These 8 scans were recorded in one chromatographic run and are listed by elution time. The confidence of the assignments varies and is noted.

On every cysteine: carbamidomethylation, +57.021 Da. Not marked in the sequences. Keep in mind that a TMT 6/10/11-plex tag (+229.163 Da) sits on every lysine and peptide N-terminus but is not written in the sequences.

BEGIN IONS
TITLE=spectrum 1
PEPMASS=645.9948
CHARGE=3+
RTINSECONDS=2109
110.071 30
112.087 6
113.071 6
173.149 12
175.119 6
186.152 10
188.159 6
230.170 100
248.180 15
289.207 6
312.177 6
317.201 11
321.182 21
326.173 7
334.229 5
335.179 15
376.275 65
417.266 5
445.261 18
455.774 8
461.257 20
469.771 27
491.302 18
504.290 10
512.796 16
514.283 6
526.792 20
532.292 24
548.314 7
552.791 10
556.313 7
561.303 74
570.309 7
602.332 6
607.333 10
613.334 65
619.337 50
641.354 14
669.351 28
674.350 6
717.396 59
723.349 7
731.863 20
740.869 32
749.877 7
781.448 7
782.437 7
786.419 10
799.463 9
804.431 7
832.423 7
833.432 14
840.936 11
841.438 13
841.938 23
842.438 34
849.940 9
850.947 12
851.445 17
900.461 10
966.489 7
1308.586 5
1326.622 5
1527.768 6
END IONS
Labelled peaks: none made
Candidate: no reliable match
Observed mass: 1934.963 Da

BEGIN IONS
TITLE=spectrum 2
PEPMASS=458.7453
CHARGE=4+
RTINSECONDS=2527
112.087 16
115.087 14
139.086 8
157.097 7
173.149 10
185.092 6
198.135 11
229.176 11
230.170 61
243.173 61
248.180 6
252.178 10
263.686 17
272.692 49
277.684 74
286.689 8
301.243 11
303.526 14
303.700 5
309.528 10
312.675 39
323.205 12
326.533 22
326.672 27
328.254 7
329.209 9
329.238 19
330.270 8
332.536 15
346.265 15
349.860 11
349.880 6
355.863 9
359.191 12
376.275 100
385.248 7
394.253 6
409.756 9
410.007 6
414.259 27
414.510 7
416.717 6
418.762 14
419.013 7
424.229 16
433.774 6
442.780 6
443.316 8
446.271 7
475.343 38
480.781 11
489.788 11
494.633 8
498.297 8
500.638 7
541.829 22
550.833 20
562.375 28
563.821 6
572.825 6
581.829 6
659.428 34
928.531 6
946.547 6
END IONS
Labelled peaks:
- 376.275: y1
- 475.343: y2
- 562.375: y3
- 659.428: y4
- 329.238: b1
- 243.173: b2(2+)
- 326.672: b3(2+)
- 442.780: y6-98(2+)
- 541.829: y8-98(2+)
- 277.684: b3-98(2+)
- 416.717: b5-18(2+)
- 301.243: a1
- 157.097: internal PS-28
- 185.092: internal PS
- 112.087: R-17 immonium
- 230.170: cleaved tag
Candidate: VRS[+79.9663]PTRS[+79.9663]PSVK, 0.70 / VRS[+79.9663]PT[+79.9663]RSPSVK, 0.25
The peaks do not settle the modification site.
Organism: Homo sapiens
Observed mass: 1830.952 Da

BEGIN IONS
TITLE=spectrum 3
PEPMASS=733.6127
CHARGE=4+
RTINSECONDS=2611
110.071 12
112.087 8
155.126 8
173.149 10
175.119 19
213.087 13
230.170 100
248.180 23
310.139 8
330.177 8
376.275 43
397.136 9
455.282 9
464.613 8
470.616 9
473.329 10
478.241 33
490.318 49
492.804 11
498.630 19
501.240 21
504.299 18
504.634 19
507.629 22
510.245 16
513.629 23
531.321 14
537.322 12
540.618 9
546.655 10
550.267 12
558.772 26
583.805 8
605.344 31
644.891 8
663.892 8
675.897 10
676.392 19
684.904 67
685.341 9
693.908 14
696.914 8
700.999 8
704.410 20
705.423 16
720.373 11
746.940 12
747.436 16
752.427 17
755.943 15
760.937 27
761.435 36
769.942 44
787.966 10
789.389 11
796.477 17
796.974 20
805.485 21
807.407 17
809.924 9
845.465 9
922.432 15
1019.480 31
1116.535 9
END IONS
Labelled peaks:
- 376.275: y1
- 490.318: y2
- 605.344: y3
- 720.373: y4
- 807.407: y5
- 922.432: y6
- 1019.480: y7
- 510.245: y7(2+)
- 1116.535: y8
- 558.772: y8(2+)
- 789.389: y5-18
- 501.240: y7-18(2+)
- 809.924: b9-98(2+)
- 310.139: internal PPD
- 112.087: R-17 immonium
- 230.170: cleaved tag
Candidate: KRPS[+79.9663]RS[+79.9663]QEEVPPDSDDNK, 0.99
Precursor mass error: +2.5 ppm
Organism: Homo sapiens
Observed mass: 2930.422 Da

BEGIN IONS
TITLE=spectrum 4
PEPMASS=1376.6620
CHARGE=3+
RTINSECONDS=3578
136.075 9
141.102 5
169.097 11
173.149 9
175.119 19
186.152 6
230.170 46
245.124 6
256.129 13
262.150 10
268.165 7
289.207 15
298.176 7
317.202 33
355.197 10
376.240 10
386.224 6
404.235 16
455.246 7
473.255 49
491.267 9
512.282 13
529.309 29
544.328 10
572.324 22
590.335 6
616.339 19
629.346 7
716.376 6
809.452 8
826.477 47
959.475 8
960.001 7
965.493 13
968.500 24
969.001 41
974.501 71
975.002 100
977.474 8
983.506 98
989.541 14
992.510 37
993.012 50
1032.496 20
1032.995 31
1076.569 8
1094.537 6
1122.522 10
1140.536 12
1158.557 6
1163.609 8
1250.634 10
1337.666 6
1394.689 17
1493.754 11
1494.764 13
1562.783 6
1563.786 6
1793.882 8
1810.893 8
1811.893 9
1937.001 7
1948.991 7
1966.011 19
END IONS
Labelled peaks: none made
Candidate: unknown
Observed mass: 4126.964 Da

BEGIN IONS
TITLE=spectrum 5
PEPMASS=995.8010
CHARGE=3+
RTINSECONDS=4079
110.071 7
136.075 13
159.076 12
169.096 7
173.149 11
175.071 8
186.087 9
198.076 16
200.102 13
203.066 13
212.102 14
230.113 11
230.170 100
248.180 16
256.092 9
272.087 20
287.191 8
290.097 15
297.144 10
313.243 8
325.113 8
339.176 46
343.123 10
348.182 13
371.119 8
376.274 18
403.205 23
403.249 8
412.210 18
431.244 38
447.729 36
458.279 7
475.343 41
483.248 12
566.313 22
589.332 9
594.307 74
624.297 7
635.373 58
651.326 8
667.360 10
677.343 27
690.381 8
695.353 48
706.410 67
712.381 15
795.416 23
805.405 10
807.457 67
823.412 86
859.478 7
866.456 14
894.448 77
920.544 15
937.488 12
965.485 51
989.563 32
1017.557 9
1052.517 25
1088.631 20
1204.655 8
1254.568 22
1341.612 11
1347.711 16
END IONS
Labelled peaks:
- 475.343: y2
- 635.373: y3
- 706.410: y4
- 807.457: y5
- 920.544: y6
- 651.326: y9(2+)
- 287.191: b1
- 431.244: b3
- 594.307: b4
- 695.353: b5
- 823.412: b6
- 894.448: b7
- 965.485: b8
- 1052.517: b9
- 1254.568: b11
- 1341.612: b12
- 989.563: y7-98
- 1088.631: y8-98
- 1347.711: y11-98
- 677.343: b5-18
- 805.405: b6-18
- 403.249: a3
- 566.313: a4
- 667.360: a5
- 795.416: a6
- 866.456: a7
- 937.488: a8
- 159.076: internal AS
- 175.071: internal SS
- 186.087: internal QG
- 200.102: internal QA
- 203.066: internal SD
- 212.102: internal TQ-18
- 230.113: internal TQ
- 272.087: internal SSD-18
- 290.097: internal SSD
- 589.332: internal ACK
- 690.381: internal TACK
- 136.075: Y immonium
- 230.170: cleaved tag
Candidate: GGSYTQAASSDSAQGSDVS[+79.9663]LTACKV, 0.98
Precursor mass error: -0.9 ppm
Organism: Homo sapiens
Observed mass: 2984.381 Da

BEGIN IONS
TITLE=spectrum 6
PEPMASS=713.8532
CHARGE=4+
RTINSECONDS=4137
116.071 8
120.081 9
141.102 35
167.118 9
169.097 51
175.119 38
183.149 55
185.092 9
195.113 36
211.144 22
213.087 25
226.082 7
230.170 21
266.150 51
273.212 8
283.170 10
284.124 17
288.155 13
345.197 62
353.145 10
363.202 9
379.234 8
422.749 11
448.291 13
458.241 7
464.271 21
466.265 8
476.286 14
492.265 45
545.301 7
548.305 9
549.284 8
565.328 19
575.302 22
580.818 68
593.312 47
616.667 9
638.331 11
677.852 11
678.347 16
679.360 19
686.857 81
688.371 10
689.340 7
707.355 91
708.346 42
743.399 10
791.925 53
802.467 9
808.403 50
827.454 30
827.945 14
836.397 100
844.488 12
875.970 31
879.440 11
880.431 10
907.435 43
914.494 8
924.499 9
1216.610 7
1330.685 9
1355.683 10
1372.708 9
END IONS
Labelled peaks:
- 175.119: y1
- 565.328: y4
- 283.170: y4(2+)
- 345.197: b1
- 492.265: b2
- 593.312: b3
- 707.355: b4
- 836.397: b5
- 907.435: b6
- 548.305: y4-17
- 844.488: y7-98
- 422.749: y7-98(2+)
- 466.265: y8-98(2+)
- 545.301: y10-98(2+)
- 580.818: y11-98(2+)
- 638.331: y12-98(2+)
- 1372.708: y13-98
- 686.857: y13-98(2+)
- 743.399: y14-98(2+)
- 791.925: y15-98(2+)
- 875.970: y17-98(2+)
- 924.499: y18-98(2+)
- 575.302: b3-18
- 689.340: b4-18
- 464.271: a2
- 679.360: a4
- 808.403: a5
- 879.440: a6
- 141.102: internal AP-28
- 167.118: internal PP-28
- 169.097: internal AP
- 183.149: internal PL-28
- 185.092: internal SP
- 195.113: internal PP
- 211.144: internal PL
- 213.087: internal PD
- 266.150: internal APP
- 284.124: internal PDA
- 363.202: internal PPAP
- 379.234: internal PAPL
- 476.286: internal PPAPL
- 120.081: F immonium
- 230.170: cleaved tag
Candidate: DFTNEAPPAPLPDASASPLS[+79.9663]PHRR, 0.95
Precursor mass error: -0.7 ppm
Organism: Homo sapiens
Observed mass: 2851.384 Da

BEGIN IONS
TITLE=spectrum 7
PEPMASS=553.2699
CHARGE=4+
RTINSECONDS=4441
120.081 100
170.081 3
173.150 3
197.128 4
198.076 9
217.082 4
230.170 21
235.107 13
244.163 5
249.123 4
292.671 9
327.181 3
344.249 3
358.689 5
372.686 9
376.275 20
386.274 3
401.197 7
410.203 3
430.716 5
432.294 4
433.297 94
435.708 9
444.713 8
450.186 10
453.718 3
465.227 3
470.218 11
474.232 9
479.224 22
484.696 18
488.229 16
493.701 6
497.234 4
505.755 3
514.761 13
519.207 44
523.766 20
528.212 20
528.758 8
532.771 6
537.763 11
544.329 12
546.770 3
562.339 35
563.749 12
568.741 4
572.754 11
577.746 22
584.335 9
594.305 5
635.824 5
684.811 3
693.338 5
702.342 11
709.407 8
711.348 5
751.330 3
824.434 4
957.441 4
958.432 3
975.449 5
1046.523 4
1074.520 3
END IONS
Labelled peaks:
- 376.275: y1
- 433.297: y2
- 562.339: y3
- 709.407: y4
- 824.434: y5
- 386.274: b1
- 450.186: b5(2+)
- 493.701: b6(2+)
- 751.330: b11(2+)
- 544.329: y3-18
- 584.335: b3-98
- 292.671: b3-98(2+)
- 372.686: b4-98(2+)
- 401.197: b5-98(2+)
- 444.713: b6-98(2+)
- 484.696: b6-18(2+)
- 975.449: b7-98
- 488.229: b7-98(2+)
- 528.212: b7-18(2+)
- 1074.520: b8-98
- 537.763: b8-98(2+)
- 577.746: b8-18(2+)
- 594.305: b9-98(2+)
- 684.811: b10-18(2+)
- 702.342: b11-98(2+)
- 217.082: internal TD
- 120.081: F immonium
- 230.170: cleaved tag
Candidate: RES[+79.9663]CGSSVLTDFEGK, 0.99
Precursor mass error: +0.6 ppm
Organism: Homo sapiens
Observed mass: 2209.050 Da

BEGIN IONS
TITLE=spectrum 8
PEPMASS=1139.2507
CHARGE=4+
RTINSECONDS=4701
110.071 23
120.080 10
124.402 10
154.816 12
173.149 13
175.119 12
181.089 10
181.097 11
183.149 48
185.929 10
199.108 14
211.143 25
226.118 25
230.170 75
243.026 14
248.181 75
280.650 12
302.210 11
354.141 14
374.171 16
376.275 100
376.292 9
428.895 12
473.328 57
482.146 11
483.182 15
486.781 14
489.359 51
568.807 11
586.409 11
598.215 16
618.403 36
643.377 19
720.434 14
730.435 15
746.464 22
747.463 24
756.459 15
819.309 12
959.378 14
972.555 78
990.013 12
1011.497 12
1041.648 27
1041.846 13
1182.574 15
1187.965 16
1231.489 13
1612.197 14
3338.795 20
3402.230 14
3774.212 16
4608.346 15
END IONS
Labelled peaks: none made
Candidate: unidentified
Observed mass: 4552.974 Da

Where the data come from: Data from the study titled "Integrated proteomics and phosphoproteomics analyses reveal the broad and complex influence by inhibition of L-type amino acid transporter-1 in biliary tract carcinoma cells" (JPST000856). Organism of origin: Homo sapiens. Enzyme used for proteolysis: trypsin. Data acquired on Q Exactive.